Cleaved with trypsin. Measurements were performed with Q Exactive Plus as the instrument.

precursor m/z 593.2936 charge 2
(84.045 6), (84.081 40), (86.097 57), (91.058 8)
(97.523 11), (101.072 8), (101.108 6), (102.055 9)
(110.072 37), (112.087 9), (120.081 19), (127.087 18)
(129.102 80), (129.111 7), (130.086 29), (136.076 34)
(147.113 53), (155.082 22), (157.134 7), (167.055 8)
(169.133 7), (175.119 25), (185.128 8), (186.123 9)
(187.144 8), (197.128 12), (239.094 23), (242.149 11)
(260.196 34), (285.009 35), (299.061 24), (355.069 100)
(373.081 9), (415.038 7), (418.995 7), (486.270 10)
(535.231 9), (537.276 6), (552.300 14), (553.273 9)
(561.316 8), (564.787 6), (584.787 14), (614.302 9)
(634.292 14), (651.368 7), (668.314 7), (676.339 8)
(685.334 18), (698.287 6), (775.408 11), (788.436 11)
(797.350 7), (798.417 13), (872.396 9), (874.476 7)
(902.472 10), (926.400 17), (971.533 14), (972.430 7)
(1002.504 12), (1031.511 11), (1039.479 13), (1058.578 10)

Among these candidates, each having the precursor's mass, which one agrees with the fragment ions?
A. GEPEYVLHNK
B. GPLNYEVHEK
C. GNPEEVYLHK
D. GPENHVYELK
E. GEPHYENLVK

Candidate D: GPENHVYELK.

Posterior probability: 0.90
Explained peaks:
* 129.10 = y(1)-H2O
* 86.10 = imm L/I
* 147.11 = y(1)
* 84.08 = imm K-NH3
* 110.07 = imm H
* 260.20 = y(2)
* 136.08 = imm Y
* 130.09 = y(1)-NH3
* 155.08 = b(2)
* 127.09 = a(2)
* 926.40 = b(8)
* 584.79 = precursor-NH3^2
* 634.29 = b(6)
* 552.30 = y(4)
* 1039.48 = b(9)
* 788.44 = y(6)
* 1031.51 = y(8)
* 902.47 = y(7)
* 535.23 = b(5)
* 102.06 = imm E
* 651.37 = y(5)
* 797.35 = b(7)
* 101.11 = imm K
* 564.79 = y(9)^2
* 84.05 = imm E-H2O